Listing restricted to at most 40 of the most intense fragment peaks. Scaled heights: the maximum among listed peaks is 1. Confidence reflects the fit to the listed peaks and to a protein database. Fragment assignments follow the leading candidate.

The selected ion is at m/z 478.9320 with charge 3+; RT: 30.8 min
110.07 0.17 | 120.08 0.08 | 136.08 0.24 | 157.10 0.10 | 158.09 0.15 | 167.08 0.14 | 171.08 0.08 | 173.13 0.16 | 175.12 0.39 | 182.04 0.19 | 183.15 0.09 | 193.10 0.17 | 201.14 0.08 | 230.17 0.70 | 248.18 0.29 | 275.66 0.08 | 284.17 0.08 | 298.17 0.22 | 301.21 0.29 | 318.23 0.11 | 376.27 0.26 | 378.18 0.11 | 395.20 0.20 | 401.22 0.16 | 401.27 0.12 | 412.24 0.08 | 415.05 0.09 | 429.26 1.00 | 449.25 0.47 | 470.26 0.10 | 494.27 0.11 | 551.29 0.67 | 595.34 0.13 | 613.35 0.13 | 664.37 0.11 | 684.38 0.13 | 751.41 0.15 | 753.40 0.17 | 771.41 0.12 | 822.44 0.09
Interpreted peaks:
- 429.26: b(2)
- 230.17: tag ion
- 551.29: y(5)
- 175.12: y(1)
- 301.21: b(1)
- 136.08: imm. Y
- 395.20: y(3)
- 753.40: b(6)-H2O
- 751.41: y(7)
- 158.09: y(1)-NH3
- 595.34: b(4)-H2O
- 613.35: b(4)
- 684.38: b(5)
- 771.41: b(6)
- 401.27: a(2)
- 494.27: y(4)
- 378.18: y(3)-NH3
- 664.37: y(6)
- 157.10: int. GV
- 822.44: y(8)
- 412.24: b(2)-NH3
Best match: [TMT6plex]-AQPSASLGVGYR
ID confidence: 99%
Modified residues: a TMT 6/10/11-plex tag on the N-terminus; Calculated mass: 1433.7830 Da; Bonds covered: 9 of 11; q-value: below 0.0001; Observed mass: 1433.774 Da; Stretches of unproven order: P3-S4, G10-Y11

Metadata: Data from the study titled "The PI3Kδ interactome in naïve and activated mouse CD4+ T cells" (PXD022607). Species sampled: Mus musculus. Sample conditions: material: CD4+ T cell blasts; extract: streptavidin affinity purification; mixed: p110δ-AviTag vs control pull-down, unstimulated vs TCR-stimulated. Proteolytic enzyme: trypsin. Tandem mass spectra were obtained on Q Exactive Plus by means of HCD fragmentation.